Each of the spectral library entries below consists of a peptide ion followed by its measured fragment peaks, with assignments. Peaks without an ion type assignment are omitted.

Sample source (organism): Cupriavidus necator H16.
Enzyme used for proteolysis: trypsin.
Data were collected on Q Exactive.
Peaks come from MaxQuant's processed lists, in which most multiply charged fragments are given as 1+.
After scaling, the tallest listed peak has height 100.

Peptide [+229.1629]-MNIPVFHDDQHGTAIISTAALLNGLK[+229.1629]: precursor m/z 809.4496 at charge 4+
-----
1. '110.072','10' imm. H
2. '120.082','34' imm. F
3. '183.151','8' int. IP-CO
4. '211.146','8' int. IP
5. '230.171','26' cleaved tag
6. '376.278','40' y1
7. '475.255','9' b2
8. '489.362','9' y2
9. '526.291','10' b7-NH3++
10. '546.384','32' y3
11. '588.340','10' b3
12. '643.399','8' y4-NH3
13. '660.427','40' y4
14. '773.512','17' y5
15. '784.468','6' b5
16. '852.416','11' b13-H2O++
17. '931.529','5' b6
18. '1095.555','20' b18-NH3++
19. '1298.642','6' b9
20. '1563.759','10' b11
21. '1620.787','12' b12
22. '1703.823','20' b13-H2O
23. '1721.835','31' b13
24. '1774.858','44' b14-H2O
25. '1792.871','100' b14
26. '1877.962','25' a15
27. '1905.954','77' b15
28. '2019.042','40' b16
29. '2088.071','21' b17-H2O
30. '2189.092','5' b18-H2O
-----
Match probability: 99%

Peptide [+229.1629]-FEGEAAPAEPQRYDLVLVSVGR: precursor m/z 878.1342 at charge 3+
-----
1. '112.088','2' imm. R-NH3
2. '120.082','2' imm. F
3. '136.077','1' imm. Y
4. '158.093','2' y1-NH3
5. '169.098','2' int. AP
6. '175.120','7' y1
7. '187.109','1' int. VS
8. '215.115','2' y2-NH3
9. '226.120','2' int. PQ
10. '230.172','13' cleaved tag
11. '232.142','1' y2
12. '298.142','2' int. PAE
13. '349.246','2' a1
14. '377.241','4' b1
15. '418.243','2' y4
16. '478.289','1' a2
17. '506.285','4' b2
18. '517.311','1' y5
19. '563.305','1' b3
20. '630.397','2' y6
21. '660.314','1' int. PQRYD
22. '664.352','1' a4
23. '692.348','5' b4
24. '729.464','2' y7
25. '763.386','8' b5
26. '806.428','1' a6
27. '834.422','12' b6
28. '842.549','7' y8
29. '957.579','2' y9
30. '1120.643','3' y10
31. '1131.555','6' b9
32. '1484.829','5' y13-NH3
33. '1501.849','18' y13
34. '1512.766','1' b12
35. '1790.859','9' b14
36. '1798.988','4' y16
37. '1870.021','2' y17
38. '1903.946','5' b15
39. '1941.062','5' y18
40. '1975.015','1' a16
41. '2003.015','10' b16
42. '2116.097','5' b17
43. '2127.125','7' y20
44. '2215.161','2' b18
45. '2256.169','5' y21
46. '2284.189','2' b19-H2O
47. '2302.193','1' b19
48. '2632.404','100' parent
-----
Match probability: 99%

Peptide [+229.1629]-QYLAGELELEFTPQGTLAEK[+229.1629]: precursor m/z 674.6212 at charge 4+
-----
1. '101.072','10' imm. Q
2. '102.056','29' imm. E
3. '120.082','34' imm. F
4. '136.077','12' imm. Y
5. '159.078','4' int. GT
6. '171.114','13' int. TP-CO
7. '181.099','8' int. TP-H2O
8. '185.130','5' int. LA
9. '187.073','15' int. GE
10. '197.130','9' int. TL-H2O
11. '198.125','6' int. PQ-CO
12. '199.109','8' int. TP
13. '215.141','14' int. TL
14. '221.130','7' int. FT-CO
15. '225.125','4' int. EL-H2O
16. '226.120','23' int. PQ
17. '230.172','29' cleaved tag
18. '243.136','25' int. EL
19. '249.125','9' int. FT
20. '258.109','9' int. AGE
21. '283.142','9' int. PQG
22. '330.236','4' a1
23. '358.231','14' b1
24. '376.278','58' y1
25. '384.190','8' int. TPQG
26. '487.311','5' y2-H2O
27. '505.321','51' y2
28. '521.296','27' b2
29. '576.359','67' y3
30. '634.381','34' b3
31. '689.443','18' y4
32. '705.417','42' b4
33. '762.438','31' b5
34. '829.504','5' y6-H2O
35. '847.512','22' y6
36. '863.486','10' a6
37. '891.482','100' b6
38. '1004.567','24' b7
39. '1054.610','17' y8-H2O
40. '1072.625','39' y8
41. '1133.608','34' b8
-----
Match probability: 99%

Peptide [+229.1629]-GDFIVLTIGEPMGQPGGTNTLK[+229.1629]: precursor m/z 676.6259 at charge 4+
-----
1. '101.072','14' imm. Q
2. '102.056','13' imm. E
3. '104.054','12' imm. M
4. '120.082','39' imm. F
5. '230.172','79' cleaved tag
6. '286.124','12' int. PMG
7. '376.278','82' y1
8. '402.221','14' b2
9. '414.183','25' int. PMGQ
10. '489.363','38' y2
11. '549.290','34' b3
12. '590.411','19' y3
13. '634.382','16' a4
14. '662.375','100' b4
15. '704.454','8' y4
16. '761.443','79' b5
17. '874.529','29' b6
18. '957.565','48' b7-H2O
19. '975.576','14' b7
20. '998.585','33' y8-H2O
21. '1016.598','99' y8
-----
Match probability: 99%